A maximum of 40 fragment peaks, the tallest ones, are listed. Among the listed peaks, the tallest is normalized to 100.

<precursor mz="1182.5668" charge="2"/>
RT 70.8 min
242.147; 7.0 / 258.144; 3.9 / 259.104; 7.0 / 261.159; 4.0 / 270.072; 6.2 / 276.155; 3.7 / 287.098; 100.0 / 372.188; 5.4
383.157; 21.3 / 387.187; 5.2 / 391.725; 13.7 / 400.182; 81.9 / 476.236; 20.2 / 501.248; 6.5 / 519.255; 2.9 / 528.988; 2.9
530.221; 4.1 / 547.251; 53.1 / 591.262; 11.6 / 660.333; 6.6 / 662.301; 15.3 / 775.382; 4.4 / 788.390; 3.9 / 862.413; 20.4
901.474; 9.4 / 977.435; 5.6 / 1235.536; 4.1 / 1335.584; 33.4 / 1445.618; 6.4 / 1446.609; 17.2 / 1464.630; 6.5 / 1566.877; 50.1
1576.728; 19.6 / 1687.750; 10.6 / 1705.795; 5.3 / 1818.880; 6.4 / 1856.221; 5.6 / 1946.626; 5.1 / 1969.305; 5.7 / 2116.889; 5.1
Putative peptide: (cam)-NDLFLQLQTEQDSLADAEEK (prob. 0.70)
Annotated peaks: 287.098 = b2, 400.182 = b3, 547.251 = b4, 1335.584 = y12, 383.157 = b3-NH3, 862.413 = y8, 476.236 = y4, 1576.728 = y14, 1446.609 = y13-NH3, 662.301 = y6, 591.262 = y5, 1687.750 = y15-NH3, 901.474 = b7, 259.104 = a2, 660.333 = b5, 1445.618 = y13-H2O, 270.072 = b2-NH3, 977.435 = y9, 372.188 = a3, 387.187 = y3-H2O, 775.382 = y7, 530.221 = b4-NH3, 261.159 = internal LF, 788.390 = b6, 258.144 = y2-H2O, 276.155 = y2, 519.255 = a4

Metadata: Sample from Schistosoma mansoni. Experimental condition: material: esophageal fragment; time: adult, 45 days after mouse infection. Cleaved with trypsin.